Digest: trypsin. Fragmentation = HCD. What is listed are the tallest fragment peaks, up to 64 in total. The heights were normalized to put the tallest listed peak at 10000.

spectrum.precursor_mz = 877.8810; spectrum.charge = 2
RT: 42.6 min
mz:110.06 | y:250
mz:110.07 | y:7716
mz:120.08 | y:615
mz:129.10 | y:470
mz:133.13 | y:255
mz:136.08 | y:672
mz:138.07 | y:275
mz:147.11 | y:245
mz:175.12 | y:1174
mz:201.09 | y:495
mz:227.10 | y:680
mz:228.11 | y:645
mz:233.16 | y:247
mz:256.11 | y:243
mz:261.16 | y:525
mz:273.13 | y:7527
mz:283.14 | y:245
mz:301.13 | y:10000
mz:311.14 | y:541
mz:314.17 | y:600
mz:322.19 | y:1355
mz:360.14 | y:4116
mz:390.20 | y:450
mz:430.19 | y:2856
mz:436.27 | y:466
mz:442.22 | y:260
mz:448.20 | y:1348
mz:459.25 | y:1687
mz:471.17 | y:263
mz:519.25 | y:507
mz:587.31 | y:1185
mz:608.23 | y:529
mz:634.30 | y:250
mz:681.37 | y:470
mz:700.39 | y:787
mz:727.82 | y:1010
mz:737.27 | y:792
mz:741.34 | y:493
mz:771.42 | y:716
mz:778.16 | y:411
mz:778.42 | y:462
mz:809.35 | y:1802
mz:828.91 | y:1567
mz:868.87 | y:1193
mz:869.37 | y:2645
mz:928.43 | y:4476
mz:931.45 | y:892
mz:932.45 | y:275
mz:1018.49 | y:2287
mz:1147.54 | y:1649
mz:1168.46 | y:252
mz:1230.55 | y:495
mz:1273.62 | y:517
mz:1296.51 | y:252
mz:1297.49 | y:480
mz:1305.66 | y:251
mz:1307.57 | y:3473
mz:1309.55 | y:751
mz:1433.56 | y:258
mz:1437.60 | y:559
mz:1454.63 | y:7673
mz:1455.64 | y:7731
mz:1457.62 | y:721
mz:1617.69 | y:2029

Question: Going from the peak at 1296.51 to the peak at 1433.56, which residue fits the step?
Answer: The separation is 137.05, consistent with histidine (H) at residue mass 137.06.

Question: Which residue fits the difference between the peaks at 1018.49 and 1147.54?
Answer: With a residue mass of 129.04, glutamate (E) matches the gap of 129.05.

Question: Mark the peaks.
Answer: 175.12 y1 | 322.19 y2 | 459.25 y3 | 587.31 y4 | 700.39 y5 | 771.42 y6 | 931.45 y7 | 1018.49 y8 | 1147.54 y9 | 1307.57 y10 | 1454.63 y11 | 727.82 y11(2+) | 1617.69 y12 | 809.35 y12(2+) | 301.13 b2 | 448.20 b3 | 608.23 b4 | 737.27 b5 | 1168.46 b9 | 1296.51 b10 | 1433.56 b11 | 442.22 y3-NH3 | 1437.60 y11-NH3 | 430.19 b3-H2O | 273.13 a2 | 868.87 prec-H2O(2+) | 869.37 prec-NH3(2+) | 283.14 internal YF-CO | 311.14 internal YF | 471.17 internal YFC[Carbamidomethyl] | 110.07 imm H | 120.08 imm F | 136.08 imm Y | 1455.64 y11 M+1

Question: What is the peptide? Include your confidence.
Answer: HYFC[Carbamidomethyl]ESC[Carbamidomethyl]ALQHFR
Reliability: confident

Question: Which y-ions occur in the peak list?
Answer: y1, y2, y3, y4, y5, y6, y7, y8, y9, y10, y11 and y12.

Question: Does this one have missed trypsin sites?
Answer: There are none.

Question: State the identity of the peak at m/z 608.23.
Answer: The signal at m/z 608.23 is annotated b4: the first 4 residues (HYFC), charge 1+.